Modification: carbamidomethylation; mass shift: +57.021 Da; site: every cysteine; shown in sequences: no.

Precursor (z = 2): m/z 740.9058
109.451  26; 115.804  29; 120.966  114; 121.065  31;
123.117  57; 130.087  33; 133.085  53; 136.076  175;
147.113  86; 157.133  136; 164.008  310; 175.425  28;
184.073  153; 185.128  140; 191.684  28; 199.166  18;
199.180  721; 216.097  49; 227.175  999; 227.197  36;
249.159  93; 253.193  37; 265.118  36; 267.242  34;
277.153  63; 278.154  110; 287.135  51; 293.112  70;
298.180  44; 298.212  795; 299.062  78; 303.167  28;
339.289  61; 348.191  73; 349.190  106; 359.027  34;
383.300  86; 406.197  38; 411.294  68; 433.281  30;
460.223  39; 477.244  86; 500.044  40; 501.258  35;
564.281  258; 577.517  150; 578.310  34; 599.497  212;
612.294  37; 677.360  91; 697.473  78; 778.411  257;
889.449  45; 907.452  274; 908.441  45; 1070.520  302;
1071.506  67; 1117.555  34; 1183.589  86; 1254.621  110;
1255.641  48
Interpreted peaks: 130.087 y1-17 | 136.076 immonium Y | 147.113 y1 | 157.133 int. LA-28 | 185.128 int. LA | 199.180 a2 | 216.097 int. SQ | 227.175 b2 | 249.159 int. LY-28 | 265.118 int. YE-28 | 277.153 int. LY | 278.154 y2 | 287.135 int. SQA | 293.112 int. YE | 298.212 b3 | 348.191 int. ALY | 349.190 y3 | 383.300 a4 | 406.197 int. LYE | 411.294 b4 | 460.223 y4-17 | 477.244 y4 | 564.281 y5 | 677.360 y6 | 778.411 y7 | 889.449 y8-18 | 907.452 y8 | 1070.520 y9 | 1183.589 y10 | 1254.621 y11
Peptide candidates:
1. LLALYETISQAMK | high
Mods: none
Elemental formula: C67H113N15O20S
Share of listed intensity explained: 73%
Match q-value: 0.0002
Residues whose order the peaks leave open: none

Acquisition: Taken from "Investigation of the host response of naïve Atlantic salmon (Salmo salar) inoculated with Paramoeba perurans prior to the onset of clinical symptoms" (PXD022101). Taxon: Salmo salar. Conditions of this sample: material: blood serum. Digestion was done with trypsin. Instrument: Q Exactive; fragmentation: HCD.